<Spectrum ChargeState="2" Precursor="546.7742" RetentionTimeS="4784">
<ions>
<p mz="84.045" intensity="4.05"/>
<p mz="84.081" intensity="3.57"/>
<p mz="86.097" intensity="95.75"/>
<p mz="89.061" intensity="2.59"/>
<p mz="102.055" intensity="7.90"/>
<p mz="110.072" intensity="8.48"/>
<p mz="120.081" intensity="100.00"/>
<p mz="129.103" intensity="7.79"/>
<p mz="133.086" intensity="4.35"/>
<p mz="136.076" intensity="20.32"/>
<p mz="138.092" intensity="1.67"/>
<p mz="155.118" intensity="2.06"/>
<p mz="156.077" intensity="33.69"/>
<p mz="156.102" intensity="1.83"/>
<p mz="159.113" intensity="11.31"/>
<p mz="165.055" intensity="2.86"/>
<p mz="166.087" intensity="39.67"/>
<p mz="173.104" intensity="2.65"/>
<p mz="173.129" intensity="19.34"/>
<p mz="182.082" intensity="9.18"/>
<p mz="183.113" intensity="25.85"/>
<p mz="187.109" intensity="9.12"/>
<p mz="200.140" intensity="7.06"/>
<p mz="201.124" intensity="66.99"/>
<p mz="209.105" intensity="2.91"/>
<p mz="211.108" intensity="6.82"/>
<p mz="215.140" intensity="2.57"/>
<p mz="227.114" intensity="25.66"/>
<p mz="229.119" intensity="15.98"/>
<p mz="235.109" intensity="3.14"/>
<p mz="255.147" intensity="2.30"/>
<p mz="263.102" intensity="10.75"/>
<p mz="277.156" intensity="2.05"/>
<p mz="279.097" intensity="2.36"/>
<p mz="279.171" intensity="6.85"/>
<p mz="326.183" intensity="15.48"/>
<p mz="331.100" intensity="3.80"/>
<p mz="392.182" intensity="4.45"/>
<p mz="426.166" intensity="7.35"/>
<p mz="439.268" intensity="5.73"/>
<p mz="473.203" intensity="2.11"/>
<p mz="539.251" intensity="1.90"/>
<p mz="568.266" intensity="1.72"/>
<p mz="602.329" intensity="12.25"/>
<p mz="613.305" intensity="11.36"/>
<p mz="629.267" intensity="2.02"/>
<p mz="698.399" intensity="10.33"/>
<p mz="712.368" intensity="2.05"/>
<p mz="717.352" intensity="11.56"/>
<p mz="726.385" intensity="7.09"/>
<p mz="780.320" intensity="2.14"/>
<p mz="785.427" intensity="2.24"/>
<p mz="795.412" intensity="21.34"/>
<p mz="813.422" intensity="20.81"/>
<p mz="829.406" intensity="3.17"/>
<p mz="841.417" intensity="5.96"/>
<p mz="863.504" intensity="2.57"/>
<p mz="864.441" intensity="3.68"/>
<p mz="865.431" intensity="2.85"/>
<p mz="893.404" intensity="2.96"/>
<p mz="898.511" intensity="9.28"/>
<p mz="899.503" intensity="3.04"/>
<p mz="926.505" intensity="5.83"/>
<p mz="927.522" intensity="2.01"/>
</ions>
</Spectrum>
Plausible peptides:
1) EVFDYLVAH	0.99
PTMs: none | Calculated monoisotopic mass: 1091.5288 Da | Precursor error: +4.7 ppm | Intensity explained: 62% | Bond coverage: 7 of 8 | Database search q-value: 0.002
Assigned peaks: y1 = 156.077 | y2 = 227.114 | y3 = 326.183 | y4 = 439.268 | y5 = 602.329 | y6 = 717.352 | b2 = 229.119 | y2-H2O = 209.105 | b2-H2O = 211.108 | b4-H2O = 473.203 | a1 = 102.055 | a2 = 201.124 | int FD-CO = 235.109 | int FD = 263.102 | int YL = 277.156 | int DY = 279.097 | int DYL = 392.182 | int FDY = 426.166 | int FDYL = 539.251 | Imm-E-H2O = 84.045 | Imm-L/I = 86.097 | Imm-H = 110.072 | Imm-F = 120.081 | Imm-Y = 136.076

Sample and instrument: In terms of species, the sample is from Homo sapiens. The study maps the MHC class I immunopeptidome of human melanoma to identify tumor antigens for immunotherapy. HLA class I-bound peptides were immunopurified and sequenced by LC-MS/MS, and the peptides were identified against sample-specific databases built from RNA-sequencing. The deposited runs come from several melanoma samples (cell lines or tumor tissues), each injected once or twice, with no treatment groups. Sample conditions: extract: MHC class I immunoprecipitated peptides. Prep note: protease digestion skipped. MS/MS acquired on orbitrap.